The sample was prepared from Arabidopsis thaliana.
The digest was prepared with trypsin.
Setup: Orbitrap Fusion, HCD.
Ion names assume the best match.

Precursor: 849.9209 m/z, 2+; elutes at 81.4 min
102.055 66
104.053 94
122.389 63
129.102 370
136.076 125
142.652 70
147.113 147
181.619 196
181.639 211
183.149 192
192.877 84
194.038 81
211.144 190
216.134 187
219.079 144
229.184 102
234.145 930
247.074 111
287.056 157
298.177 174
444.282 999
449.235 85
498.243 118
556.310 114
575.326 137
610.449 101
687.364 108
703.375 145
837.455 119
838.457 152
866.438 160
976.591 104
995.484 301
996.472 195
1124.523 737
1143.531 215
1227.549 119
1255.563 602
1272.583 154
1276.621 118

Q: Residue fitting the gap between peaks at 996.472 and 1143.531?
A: The separation is 147.059, consistent with phenylalanine (F) at residue mass 147.068.

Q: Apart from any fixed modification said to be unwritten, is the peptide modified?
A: None.

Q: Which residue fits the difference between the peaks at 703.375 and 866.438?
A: For a gap of 163.063, the match is tyrosine (Y), with residue mass 163.063.

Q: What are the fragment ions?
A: y1+ +K at 147.113, y2+ +S at 234.145, y4+ +PI at 444.282, y5+ +M at 575.326, y8+ +YEE at 996.472, y9+ +F at 1143.531, y10+ +E at 1272.583, b5+ at 556.310, b6+ +F at 703.375, b7+ +Y at 866.438, b8+ +E at 995.484, b8++ at 498.243, b9+ +E at 1124.523, b10+ +M at 1255.563, y1-H2O+ at 129.102, y2-H2O+ at 216.134, internal PI-CO at 183.149, internal PI at 211.144, internal PIS at 298.177, imm(E) at 102.055, imm(M) at 104.053, imm(Y) at 136.076

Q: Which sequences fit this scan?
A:
  KGLQEFYEEMPISK (secure)

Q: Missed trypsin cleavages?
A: The sequence shows 1: after K1.

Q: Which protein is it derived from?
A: Alpha-amylase 3, chloroplastic (AMY3, Q94A41), residues 257 to 270 (not unique: other genes encoding it, 1).